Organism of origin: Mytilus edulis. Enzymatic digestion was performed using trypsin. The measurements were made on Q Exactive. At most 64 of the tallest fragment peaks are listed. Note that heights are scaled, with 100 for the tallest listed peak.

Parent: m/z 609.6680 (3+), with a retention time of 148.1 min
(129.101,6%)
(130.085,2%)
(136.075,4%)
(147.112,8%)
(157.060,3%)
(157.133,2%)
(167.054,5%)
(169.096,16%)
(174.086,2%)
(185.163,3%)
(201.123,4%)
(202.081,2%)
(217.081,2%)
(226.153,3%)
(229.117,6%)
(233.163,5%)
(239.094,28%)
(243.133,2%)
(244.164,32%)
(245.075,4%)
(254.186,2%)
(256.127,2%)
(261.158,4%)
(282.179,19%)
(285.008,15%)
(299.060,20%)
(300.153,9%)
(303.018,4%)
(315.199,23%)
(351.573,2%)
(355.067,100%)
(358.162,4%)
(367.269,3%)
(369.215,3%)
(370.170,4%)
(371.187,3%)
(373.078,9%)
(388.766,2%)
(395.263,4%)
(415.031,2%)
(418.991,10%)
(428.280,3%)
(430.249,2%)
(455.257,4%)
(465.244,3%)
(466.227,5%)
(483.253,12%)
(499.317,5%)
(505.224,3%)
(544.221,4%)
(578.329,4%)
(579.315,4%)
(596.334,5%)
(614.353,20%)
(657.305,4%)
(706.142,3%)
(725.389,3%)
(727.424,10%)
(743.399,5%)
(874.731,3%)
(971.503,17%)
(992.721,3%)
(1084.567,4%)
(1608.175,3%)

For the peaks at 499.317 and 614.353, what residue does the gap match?
It works out to 115.036, which fits aspartate (D) (residue mass 115.027).

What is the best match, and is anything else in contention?
1) NSPAIIFIDELDAIAPK (very strong)

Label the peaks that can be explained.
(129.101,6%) y1-H2O+
(130.085,2%) y1-NH3+
(136.075,4%) ?
(147.112,8%) y1+
(157.060,3%) ?
(157.133,2%) ?
(167.054,5%) ?
(169.096,16%) ?
(174.086,2%) a2+
(185.163,3%) ?
(201.123,4%) ?
(202.081,2%) b2+
(217.081,2%) ?
(226.153,3%) y2-H2O+
(229.117,6%) ?
(233.163,5%) ?
(239.094,28%) ?
(243.133,2%) ?
(244.164,32%) y2+
(245.075,4%) ?
(254.186,2%) ?
(256.127,2%) internal SPA
(261.158,4%) ?
(282.179,19%) internal PAI
(285.008,15%) ?
(299.060,20%) ?
(300.153,9%) internal LDA
(303.018,4%) ?
(315.199,23%) y3+
(351.573,2%) ?
(355.067,100%) ?
(358.162,4%) ?
(367.269,3%) ?
(369.215,3%) ?
(370.170,4%) b4+
(371.187,3%) internal DAIA
(373.078,9%) ?
(388.766,2%) ?
(395.263,4%) internal PAII
(415.031,2%) ?
(418.991,10%) ?
(428.280,3%) y4+
(430.249,2%) ?
(455.257,4%) a5+
(465.244,3%) b5-H2O+
(466.227,5%) b5-NH3+
(483.253,12%) b5+
(499.317,5%) y5+
(505.224,3%) internal FIDE
(544.221,4%) ?
(578.329,4%) b6-H2O+
(579.315,4%) b6-NH3+
(596.334,5%) b6+
(614.353,20%) y6+
(657.305,4%) ?
(706.142,3%) ?
(725.389,3%) b7-H2O+
(727.424,10%) y7+
(743.399,5%) b7+
(874.731,3%) ?
(971.503,17%) b9+
(992.721,3%) ?
(1084.567,4%) y10+
(1608.175,3%) ?